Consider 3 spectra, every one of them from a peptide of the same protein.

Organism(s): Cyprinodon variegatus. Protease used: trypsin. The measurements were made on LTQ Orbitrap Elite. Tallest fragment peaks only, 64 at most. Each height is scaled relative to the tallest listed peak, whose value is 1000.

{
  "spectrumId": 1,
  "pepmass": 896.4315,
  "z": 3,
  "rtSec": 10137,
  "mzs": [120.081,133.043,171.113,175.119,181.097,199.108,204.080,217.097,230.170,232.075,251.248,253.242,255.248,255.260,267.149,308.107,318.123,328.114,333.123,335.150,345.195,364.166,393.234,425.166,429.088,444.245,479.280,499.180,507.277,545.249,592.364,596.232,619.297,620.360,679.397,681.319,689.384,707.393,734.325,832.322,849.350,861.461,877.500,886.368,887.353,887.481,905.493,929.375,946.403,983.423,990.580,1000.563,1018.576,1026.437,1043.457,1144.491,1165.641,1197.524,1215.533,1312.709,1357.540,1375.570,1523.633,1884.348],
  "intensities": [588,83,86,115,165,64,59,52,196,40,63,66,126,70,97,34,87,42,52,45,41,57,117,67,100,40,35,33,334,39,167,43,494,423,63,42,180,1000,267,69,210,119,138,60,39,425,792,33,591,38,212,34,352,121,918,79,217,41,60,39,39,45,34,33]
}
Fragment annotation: 175.119: y1 +R | 335.150: y2 +C(cam) | 619.297: y5 +GNL | 734.325: y6 +D | 849.350: y7 +D | 946.403: y8 +P | 1043.457: y9 +P | 1215.533: y11 +AT | 1375.570: y12 +C(cam) | 393.234: b1 +(tmt)-Y | 507.277: b2 +N | 620.360: b3 +L | 707.393: b4 +S | 905.493: b6 +PT | 1018.576: b7 +I | 1165.641: b8 +F | 1312.709: b9 +F | 318.123: y2-NH3 | 545.249: y4-NH3 | 832.322: y7-NH3 | 929.375: y8-NH3 | 1026.437: y9-NH3 | 1197.524: y11-H2O | 689.384: b4-H2O | 887.481: b6-H2O | 1000.563: b7-H2O | 479.280: a2 | 592.364: a3 | 679.397: a4 | 877.500: a6 | 990.580: a7 | 171.113: internal PT-CO | 181.097: internal PT-H2O | 199.108: internal PT | 204.080: internal C(cam)A-CO | 232.075: internal C(cam)A | 308.107: internal FC(cam) | 328.114: internal PDD | 333.123: internal C(cam)AT | 425.166: internal PPDD | 499.180: internal PDDGN | 596.232: internal PPDDGN | 120.081: immonium F | 133.043: immonium C(cam) | 230.170: cleaved tag
Call: (tmt)-YNLSPTIFFC(cam)ATPPDDGNLC(cam)R
Certainty: 99%

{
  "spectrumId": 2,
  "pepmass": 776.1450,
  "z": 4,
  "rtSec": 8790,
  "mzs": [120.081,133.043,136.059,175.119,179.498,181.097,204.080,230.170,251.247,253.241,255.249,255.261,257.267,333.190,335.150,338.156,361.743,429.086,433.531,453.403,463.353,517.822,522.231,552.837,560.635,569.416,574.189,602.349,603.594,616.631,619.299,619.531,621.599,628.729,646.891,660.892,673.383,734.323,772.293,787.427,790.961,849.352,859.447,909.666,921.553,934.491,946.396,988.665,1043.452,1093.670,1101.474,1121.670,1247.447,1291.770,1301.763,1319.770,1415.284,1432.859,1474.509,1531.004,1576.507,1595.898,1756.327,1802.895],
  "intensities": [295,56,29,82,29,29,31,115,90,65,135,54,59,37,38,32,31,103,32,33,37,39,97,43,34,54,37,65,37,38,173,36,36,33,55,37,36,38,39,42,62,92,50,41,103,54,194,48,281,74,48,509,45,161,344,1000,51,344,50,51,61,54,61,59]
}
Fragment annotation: 175.119: y1 +R | 335.150: y2 +C(cam) | 619.299: y5 +GNL | 734.323: y6 +D | 849.352: y7 +D | 946.396: y8 +P | 1043.452: y9 +P | 522.231: y9++ | 921.553: b4 | 517.822: b5++ +L | 1121.670: b6 +S | 1319.770: b8 +PT | 1432.859: b9 +I | 1301.763: b8-H2O | 1093.670: a6 | 1291.770: a8 | 120.081: immonium F | 133.043: immonium C(cam) | 230.170: cleaved tag
Call: (tmt)-GK(tmt)YNLSPTIFFC(cam)ATPPDDGNLC(cam)R
Certainty: 99%

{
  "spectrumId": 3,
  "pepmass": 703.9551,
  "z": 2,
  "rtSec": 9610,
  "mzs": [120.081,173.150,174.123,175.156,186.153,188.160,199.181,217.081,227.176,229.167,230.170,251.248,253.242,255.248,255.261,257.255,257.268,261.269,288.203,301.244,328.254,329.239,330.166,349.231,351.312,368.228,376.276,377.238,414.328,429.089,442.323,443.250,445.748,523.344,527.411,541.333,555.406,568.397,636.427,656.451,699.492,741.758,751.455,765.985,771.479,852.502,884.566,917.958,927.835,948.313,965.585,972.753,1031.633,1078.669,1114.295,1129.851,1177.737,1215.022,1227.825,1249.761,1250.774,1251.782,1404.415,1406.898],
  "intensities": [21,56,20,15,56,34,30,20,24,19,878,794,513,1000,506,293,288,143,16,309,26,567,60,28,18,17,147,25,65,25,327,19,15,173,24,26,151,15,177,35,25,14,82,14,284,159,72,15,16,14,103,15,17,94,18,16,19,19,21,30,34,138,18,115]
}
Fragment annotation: 376.276: y1 +K(tmt) | 523.344: y2 +F | 636.427: y3 +L | 751.455: y4 +D | 852.502: y5 +T | 965.585: y6 +I | 1078.669: y7 +I | 329.239: b1 +(tmt)-V | 442.323: b2 +I | 555.406: b3 +I | 656.451: b4 +T | 771.479: b5 +D | 884.566: b6 +L | 1031.633: b7 +F | 301.244: a1 | 414.328: a2 | 527.411: a3 | 1406.898: p | 330.166: internal ITD | 443.250: internal IITD | 120.081: immonium F | 230.170: cleaved tag
Call: (tmt)-VIITDLFK(tmt)
Certainty: 99%

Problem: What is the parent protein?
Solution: Sorbitol dehydrogenase (A0A3Q2EBA6).

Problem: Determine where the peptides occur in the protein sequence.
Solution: GKYNLSPTIFFCATPPDDGNLCR (105-127), YNLSPTIFFCATPPDDGNLCR (107-127), VIITDLFK (196-203).

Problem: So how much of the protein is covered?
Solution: In residues: 31 of 354, or 9%.